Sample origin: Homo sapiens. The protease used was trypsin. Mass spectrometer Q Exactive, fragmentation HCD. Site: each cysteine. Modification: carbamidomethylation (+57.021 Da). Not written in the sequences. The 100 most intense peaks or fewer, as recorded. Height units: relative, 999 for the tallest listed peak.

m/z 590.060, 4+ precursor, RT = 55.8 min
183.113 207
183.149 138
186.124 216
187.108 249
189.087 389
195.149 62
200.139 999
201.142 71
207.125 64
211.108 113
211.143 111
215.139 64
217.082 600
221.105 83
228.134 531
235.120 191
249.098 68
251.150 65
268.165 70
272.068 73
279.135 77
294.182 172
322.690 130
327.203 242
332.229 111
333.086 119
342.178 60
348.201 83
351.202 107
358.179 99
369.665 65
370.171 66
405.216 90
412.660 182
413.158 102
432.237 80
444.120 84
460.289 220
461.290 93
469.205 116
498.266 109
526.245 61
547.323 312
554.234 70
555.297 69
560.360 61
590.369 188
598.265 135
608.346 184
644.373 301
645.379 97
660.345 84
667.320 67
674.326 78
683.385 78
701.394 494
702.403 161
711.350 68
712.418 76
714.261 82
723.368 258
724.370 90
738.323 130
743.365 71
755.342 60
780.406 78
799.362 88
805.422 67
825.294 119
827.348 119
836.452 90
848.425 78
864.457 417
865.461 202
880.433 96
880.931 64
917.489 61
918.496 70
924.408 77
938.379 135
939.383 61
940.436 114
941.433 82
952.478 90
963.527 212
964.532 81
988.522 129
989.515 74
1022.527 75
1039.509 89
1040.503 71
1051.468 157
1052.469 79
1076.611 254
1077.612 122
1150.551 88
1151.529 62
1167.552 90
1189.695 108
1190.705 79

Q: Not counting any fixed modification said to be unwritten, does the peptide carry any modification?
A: No modification to report.

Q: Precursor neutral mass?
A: Applying (m/z − 1.00728) × 4 yields 2356.211 Da.

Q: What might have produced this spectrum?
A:
#1 NLVQCGDFPHLLVYGPSGAGKK (high)

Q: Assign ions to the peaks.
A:
- y6+++, 183.113
- int GK, 186.124
- a2, 200.139
- a2 M+1, 201.142
- int PH-CO, 207.125
- b2-NH3, 211.108
- b2, 228.134
- int PH, 235.120
- int HL, 251.150
- y7++, 322.690
- b3, 327.203
- y3, 332.229
- int CGD, 333.086
- int PHL, 348.201
- y8++, 351.202
- int PSGAG, 370.171
- y5, 460.289
- int PHLL, 461.290
- int PSGAGK, 498.266
- y6, 547.323
- int PHLLV, 560.360
- b5-NH3, 598.265
- y7, 644.373
- y7 M+1, 645.379
- y8-H2O, 683.385
- y8, 701.394
- y8 M+1, 702.403
- b15-H2O++, 848.425
- y9, 864.457
- y9 M+1, 865.461
- y10, 963.527
- y10 M+1, 964.532
- y11, 1076.611
- y11 M+1, 1077.612
- y12, 1189.695
- y12 M+1, 1190.705

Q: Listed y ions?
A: y3, y5, y6, y7, y8, y9, y10, y11 and y12.